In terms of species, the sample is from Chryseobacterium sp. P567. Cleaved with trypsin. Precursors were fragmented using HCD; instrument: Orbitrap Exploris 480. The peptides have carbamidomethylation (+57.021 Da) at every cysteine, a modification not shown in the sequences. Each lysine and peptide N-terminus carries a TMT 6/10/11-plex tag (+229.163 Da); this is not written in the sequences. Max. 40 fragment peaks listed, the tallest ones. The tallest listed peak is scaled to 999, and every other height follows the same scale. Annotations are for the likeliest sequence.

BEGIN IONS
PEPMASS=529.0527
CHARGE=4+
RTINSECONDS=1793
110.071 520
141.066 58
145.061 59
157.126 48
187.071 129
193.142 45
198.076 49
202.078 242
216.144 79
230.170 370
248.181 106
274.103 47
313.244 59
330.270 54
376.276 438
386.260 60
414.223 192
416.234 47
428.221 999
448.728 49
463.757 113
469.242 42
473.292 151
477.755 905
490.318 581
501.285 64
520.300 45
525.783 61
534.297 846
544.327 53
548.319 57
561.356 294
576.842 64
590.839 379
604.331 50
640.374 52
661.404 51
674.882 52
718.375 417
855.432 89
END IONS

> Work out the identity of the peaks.
376.276: y1, 490.318: y2, 561.356: y3, 604.331: b4, 718.375: b5, 855.432: b6, 428.221: b6 2+, 477.755: b7 2+, 534.297: b8 2+, 590.839: b9 2+, 640.374: b10 2+, 473.292: y2-NH3, 544.327: y3-NH3, 469.242: b7-NH3 2+, 525.783: b8-NH3 2+, 674.882: b11-H2O 2+, 145.061: int. SG, 187.071: int. GE, 274.103: int. SGE, 110.071: H immonium, 230.170: tag ion

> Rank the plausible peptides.
SMGVNHVLLVSGEANK
ID confidence: 99%